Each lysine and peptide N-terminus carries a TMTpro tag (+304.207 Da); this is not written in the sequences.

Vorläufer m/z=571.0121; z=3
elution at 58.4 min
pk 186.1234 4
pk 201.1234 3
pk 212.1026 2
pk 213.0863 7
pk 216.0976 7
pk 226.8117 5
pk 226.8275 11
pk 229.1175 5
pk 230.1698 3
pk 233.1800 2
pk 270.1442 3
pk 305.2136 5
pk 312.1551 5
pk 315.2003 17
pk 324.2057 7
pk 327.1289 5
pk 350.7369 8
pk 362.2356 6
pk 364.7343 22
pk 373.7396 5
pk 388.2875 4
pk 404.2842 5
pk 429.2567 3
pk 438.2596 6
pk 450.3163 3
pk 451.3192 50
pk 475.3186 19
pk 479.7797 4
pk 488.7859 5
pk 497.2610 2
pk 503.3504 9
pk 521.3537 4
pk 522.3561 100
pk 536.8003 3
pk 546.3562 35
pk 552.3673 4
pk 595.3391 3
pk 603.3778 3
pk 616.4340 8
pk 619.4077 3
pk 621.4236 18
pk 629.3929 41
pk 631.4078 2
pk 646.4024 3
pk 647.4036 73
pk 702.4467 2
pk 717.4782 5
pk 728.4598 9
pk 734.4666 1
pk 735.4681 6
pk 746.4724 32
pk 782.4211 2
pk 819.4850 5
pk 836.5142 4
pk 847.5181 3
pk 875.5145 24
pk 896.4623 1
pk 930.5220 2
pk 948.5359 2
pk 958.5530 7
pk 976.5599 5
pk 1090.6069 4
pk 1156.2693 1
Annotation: y(1) +K (451.3192); y(2) +A (522.3561); y(3) +V (621.4236); y(4) +N (735.4681); y(5) +T (836.5142); b(1) +G (362.2356); b(2) +I (475.3186); b(3) +A (546.3562); b(4) +T (647.4036); b(5) +V (746.4724); b(6) +E (875.5145); b(7) +T (976.5599); b(8) +N (1090.6069); y(5)-NH3 (819.4850); y(6)-NH3 (948.5359); b(4)-H2O (629.3929); b(5)-H2O (728.4598); b(7)-H2O (958.5530); a(4) (619.4077); a(6) (847.5181); internal TV (201.1234); internal TN (216.0976); internal VE (229.1175); whole tag (305.2136)
Proposed peptides:
* GIATVETNVAK [99%]
Modified residues: only the fixed ones
Formula: C63[13C]14H133N15[15N]4O23
Calculated mass: 1710.0173 Da
Bond coverage: 10 of 10
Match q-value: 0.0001
From protein: MaoC family protein (maoC, Q6MPS9)
Protein's organism: Bdellovibrio bacteriovorus
Neutral mass: 1710.014 Da
Another precursor seems to contribute: VVLTPNDDTK/3 at m/z 570.67, with b(2) (503.3504); y(2) (552.3673); b(3) (616.4340); b(4) (717.4782); y(4) (782.4211); y(5) (896.4623)

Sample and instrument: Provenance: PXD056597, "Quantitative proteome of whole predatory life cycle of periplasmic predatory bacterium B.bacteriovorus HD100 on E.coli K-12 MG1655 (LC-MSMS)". Origin (species): Bdellovibrio bacteriovorus HD100. Conditions of this sample: strain: HD100 and K-12 MG1655; material: cell pellet; genotype: wild type; medium: Ca/HEPES buffer. The digest was prepared with trypsin. Source instrument: Orbitrap Fusion Lumos.